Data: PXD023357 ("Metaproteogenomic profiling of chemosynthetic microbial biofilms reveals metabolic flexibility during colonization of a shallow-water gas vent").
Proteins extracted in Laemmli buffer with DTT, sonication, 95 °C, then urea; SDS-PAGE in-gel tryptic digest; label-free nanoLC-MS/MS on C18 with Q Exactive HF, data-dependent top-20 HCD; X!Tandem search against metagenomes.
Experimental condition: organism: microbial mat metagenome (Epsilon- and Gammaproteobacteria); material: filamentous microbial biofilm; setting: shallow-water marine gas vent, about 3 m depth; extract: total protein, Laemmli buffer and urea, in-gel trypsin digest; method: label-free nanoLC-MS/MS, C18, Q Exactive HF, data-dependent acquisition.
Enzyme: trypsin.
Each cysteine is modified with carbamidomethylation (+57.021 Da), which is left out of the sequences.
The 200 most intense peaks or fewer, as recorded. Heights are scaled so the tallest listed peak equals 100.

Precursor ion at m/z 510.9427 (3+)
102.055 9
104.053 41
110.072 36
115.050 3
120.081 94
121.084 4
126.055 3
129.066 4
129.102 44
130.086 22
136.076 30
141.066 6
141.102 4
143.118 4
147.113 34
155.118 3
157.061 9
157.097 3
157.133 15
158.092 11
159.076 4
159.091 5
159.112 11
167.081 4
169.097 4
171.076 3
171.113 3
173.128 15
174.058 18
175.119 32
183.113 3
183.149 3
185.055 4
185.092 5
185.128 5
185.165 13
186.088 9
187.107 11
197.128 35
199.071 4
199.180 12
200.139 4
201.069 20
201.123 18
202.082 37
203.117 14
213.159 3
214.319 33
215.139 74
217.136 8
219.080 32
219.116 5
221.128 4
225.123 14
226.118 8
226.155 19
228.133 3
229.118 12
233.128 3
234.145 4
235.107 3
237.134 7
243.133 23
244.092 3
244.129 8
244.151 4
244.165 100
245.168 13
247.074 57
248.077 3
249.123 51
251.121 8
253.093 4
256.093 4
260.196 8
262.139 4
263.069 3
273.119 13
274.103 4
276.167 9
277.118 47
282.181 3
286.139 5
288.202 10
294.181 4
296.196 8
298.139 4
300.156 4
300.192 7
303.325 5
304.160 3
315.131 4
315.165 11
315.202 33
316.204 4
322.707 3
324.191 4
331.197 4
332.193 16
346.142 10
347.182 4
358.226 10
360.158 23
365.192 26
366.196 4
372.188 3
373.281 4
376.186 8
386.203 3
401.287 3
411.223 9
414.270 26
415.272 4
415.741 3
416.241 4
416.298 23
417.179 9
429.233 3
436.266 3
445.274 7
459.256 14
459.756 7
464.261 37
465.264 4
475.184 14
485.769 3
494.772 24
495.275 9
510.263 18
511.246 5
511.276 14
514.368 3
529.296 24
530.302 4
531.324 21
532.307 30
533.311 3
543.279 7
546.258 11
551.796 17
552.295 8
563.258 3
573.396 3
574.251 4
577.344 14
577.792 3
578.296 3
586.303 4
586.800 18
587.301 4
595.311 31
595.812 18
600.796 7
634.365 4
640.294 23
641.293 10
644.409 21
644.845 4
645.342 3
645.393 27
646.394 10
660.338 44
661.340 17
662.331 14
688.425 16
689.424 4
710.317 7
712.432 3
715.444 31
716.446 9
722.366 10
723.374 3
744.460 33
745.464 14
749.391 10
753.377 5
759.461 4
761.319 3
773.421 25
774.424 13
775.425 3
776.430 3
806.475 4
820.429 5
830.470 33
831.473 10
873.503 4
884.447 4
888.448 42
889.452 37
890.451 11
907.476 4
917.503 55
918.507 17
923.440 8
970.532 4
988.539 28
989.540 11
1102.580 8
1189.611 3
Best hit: ELVSNASDALDKLR (confidence 0.55) or ELVSNASDALDKIR (confidence 0.45)
Mass alone cannot separate the I and L versions.
Peak assignments (best match): 215.139 is a_2, 917.503 is y_8, 830.470 is y_7, 175.119 is y_1, 595.311 is y_11++, 715.444 is y_6, 988.539 is y_9, 494.772 is y_9++, 243.133 is b_2, 416.298 is y_3, 644.409 is y_5, 531.324 is y_4, 595.812 is y_11++ 13C, 586.800 is y_11-NH3++, 551.796 is y_10++, 918.507 is y_8 13C, 459.256 is y_8++, 225.123 is b_2-H2O, 273.119 is int(SNA), 989.540 is y_9 13C, 158.092 is y_1-NH3, 831.473 is y_7 13C, 358.226 is y_6++, 288.202 is y_2, 716.446 is y_6 13C, 495.275 is y_9++ 13C, 102.055 is a_1, 411.223 is b_4-H2O, 1102.580 is y_10, 552.295 is y_10++ 13C, 543.279 is b_5, 300.192 is int(LVS), 459.756 is y_8++ 13C, 200.139 is y_3-NH3++, 586.303 is y_11-H2O++, 324.191 is b_3-H2O, 274.103 is int(ASD), 256.093 is int(ASD-H2O), 644.845 is y_12++, 970.532 is y_9-H2O, 587.301 is y_11-NH3++ 13C, 300.156 is int(DAL), 645.342 is y_12++ 13C, 1189.611 is y_11, 485.769 is y_9-H2O++, 282.181 is int(LVS-H2O), 415.741 is y_7++, 322.707 is y_5++, 372.188 is int(VSNA), 429.233 is b_4